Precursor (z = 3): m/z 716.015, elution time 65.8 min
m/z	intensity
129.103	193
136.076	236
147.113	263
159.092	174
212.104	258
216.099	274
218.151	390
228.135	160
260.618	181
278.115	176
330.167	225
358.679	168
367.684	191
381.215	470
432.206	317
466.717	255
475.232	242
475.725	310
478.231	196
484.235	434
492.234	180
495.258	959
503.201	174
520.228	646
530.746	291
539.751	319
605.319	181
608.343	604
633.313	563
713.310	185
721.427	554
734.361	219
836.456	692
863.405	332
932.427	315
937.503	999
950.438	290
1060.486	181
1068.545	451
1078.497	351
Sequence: PNGNHLTESQMTDLINYAK
Confidence in the match: 0.99
Other candidates: -
Mods: none; Chemical formula: C91H144N26O32S; Calculated monoisotopic mass: 2145.0161 Da; Bond coverage: 15 of 18; Order not fixed by the main ion series: P1-N2, G3-H5
Interpreted peaks: 937.503 y8, 495.258 y4, 836.456 y7, 520.228 b5, 608.343 y5, 633.313 b6, 721.427 y6, 381.215 y3, 1068.545 y9, 218.151 y2, 1078.497 b10, 863.405 b8, 539.751 b10 2+, 432.206 b8 2+, 932.427 b9-H2O, 475.725 b9 2+, 530.746 b10-H2O 2+, 950.438 b9, 216.099 int(SQ), 147.113 y1, 212.104 b2, 466.717 b9-H2O 2+, 136.076 Imm-Y, 330.167 int(TDL), 734.361 b7, 478.231 y4-NH3, 129.103 y1-H2O, 367.684 b7 2+, 713.310 b13 2+, 260.618 b5 2+, 605.319 a6, 1060.486 b10-H2O, 492.234 a5, 278.115 int(NY), 503.201 b5-NH3, 358.679 b7-H2O 2+, 228.135 int(IN)

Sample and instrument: For digestion, trypsin was used. Tandem mass spectra were obtained on Orbitrap Fusion Lumos by means of HCD fragmentation.